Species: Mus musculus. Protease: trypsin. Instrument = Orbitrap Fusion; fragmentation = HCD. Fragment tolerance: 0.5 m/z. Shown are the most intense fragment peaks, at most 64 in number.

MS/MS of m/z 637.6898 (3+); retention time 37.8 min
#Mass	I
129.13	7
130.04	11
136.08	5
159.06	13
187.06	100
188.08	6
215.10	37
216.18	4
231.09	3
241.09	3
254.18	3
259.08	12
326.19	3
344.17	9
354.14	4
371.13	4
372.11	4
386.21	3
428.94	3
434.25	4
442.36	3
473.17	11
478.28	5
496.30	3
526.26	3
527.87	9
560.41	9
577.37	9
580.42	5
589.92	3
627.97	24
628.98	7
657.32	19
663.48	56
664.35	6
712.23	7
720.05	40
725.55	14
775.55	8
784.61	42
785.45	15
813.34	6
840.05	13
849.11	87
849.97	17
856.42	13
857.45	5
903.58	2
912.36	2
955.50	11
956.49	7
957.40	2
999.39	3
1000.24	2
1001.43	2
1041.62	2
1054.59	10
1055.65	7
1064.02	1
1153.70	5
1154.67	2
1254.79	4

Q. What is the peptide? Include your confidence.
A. DVEEIATVVVAKPRQEK (very high, 99%)

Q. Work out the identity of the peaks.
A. 560.41 (y(4)), 785.45 (y(6)), 856.42 (y(7)), 955.50 (y(8)), 478.28 (y(8)++), 1054.59 (y(9)), 527.87 (y(9)++), 1153.70 (y(10)), 577.37 (y(10)++), 663.48 (y(12)++), 720.05 (y(13)++), 784.61 (y(14)++), 849.11 (y(15)++), 215.10 (b(2)), 344.17 (b(3)), 473.17 (b(4)), 857.45 (b(8)), 956.49 (b(9)), 129.13 (y(1)-H2O), 130.04 (y(1)-NH3), 259.08 (y(2)-NH3), 386.21 (y(3)-H2O), 775.55 (y(14)-H2O++), 840.05 (y(15)-H2O++), 326.19 (b(3)-H2O), 187.06 (a(2)), 627.97 (y(11)++ or b(12)++), 657.32 (y(5) or b(6)), 957.40 (b(9) iso1), 1154.67 (y(10) iso1)

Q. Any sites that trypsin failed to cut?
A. 1 skipped, after R14.

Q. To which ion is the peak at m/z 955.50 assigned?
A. The ion y(8) gives the peak at m/z 955.50; it corresponds to the last 8 residues (VAKPRQEK), charge 1+.